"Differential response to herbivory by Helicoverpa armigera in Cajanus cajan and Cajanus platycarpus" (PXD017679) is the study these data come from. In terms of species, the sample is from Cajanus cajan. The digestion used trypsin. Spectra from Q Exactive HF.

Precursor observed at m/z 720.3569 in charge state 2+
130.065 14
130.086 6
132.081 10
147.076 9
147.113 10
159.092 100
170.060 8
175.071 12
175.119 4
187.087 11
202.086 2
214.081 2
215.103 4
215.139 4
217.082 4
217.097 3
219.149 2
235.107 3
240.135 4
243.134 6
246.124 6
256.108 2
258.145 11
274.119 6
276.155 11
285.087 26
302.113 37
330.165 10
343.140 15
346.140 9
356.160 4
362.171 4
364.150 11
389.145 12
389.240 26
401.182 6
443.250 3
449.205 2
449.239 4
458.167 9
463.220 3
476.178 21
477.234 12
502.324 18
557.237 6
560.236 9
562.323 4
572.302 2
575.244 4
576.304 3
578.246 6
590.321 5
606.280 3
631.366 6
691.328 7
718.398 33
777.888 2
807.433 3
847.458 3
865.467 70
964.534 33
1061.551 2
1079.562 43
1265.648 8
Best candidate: SSWDVFSEILEK
Match confidence: 0.99
Formula: C66H98N14O22; Theoretical neutral mass: 1438.6980 Da; Precursor error: +0.9 ppm; Intensity explained: 82%; Taxon: Cajanus cajan; Observed mass: 1438.699 Da; Order taken from the database: none
Marked peaks:
  159.092 immonium W
  865.467 y7
  1079.562 y9
  302.113 int(WD)
  718.398 y6
  964.534 y8
  389.240 y3
  476.178 b4
  502.324 y4
  343.140 b3-H2O
  389.145 int(SWD)
  175.071 b2
  477.234 int(FSEI)
  364.150 int(FSE)
  276.155 y2
  258.145 y2-H2O
  330.165 int(SEI)
  147.113 y1
  147.076 a2
  458.167 b4-H2O
  346.140 int(FSE-H2O)
  1265.648 y10
  631.366 y5
  243.134 int(EI)
  274.119 int(SW)
  246.124 int(SW-CO)
  130.086 y1-NH3
  401.182 int(WDV)
  557.237 b5-H2O
  217.082 int(SE)
  362.171 int(DVF)
  215.103 int(DV)
  575.244 b5
  215.139 int(EI-CO)
  443.250 int(SEIL)
  463.220 int(VFSE)
  847.458 y7-H2O
  217.097 int(FS-H2O)
  235.107 int(FS)
  256.108 int(SW-H2O)
  1061.551 y9-H2O
  449.205 int(DVFS)